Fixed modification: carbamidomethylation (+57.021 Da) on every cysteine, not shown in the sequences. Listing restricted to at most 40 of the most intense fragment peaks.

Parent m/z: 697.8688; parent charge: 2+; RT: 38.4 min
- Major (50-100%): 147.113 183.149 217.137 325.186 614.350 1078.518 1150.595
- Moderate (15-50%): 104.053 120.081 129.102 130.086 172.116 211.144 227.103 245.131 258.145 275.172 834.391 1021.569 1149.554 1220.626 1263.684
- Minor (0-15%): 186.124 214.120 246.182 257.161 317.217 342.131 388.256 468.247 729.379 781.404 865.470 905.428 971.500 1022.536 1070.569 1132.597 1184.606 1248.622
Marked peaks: y(1)+ (147.11), y(2)+ (246.18), y(3)+ (317.22), y(8)+ (865.47), y(10)+ (1021.57), y(11)+ (1150.60), y(12)+ (1263.68), b(2)+ (245.13), b(10)+ (1078.52), b(11)+ (1149.55), b(12)+ (1248.62), y(1)-H2O+ (129.10), y(1)-NH3+ (130.09), y(11)-H2O+ (1132.60), a(2)+ (217.14), a(12)+ (1220.63), int. VN-CO (186.12), int. VN (214.12), M immonium (104.05)
Best candidate: MLEGVNILADAVK plus a sodium ion in place of a proton (+21.982 Da), site not determined
Match probability: 0.90
Source protein: Chaperonin GroEL (groL, A0ABD4KMS5); Residues: 16-28; Taxon: Vibrio anguillarum; Measured neutral mass: 1393.723 Da

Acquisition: Species in the dataset: Vibrio anguillarum and Elsinorevirus NO16. Experimental condition: material: SDS-PAGE gel band (60 kDa) of purified phage preparation; extract: in-gel trypsin digestion. The digesting enzyme was trypsin. Acquisition: HCD on Orbitrap Exploris 240.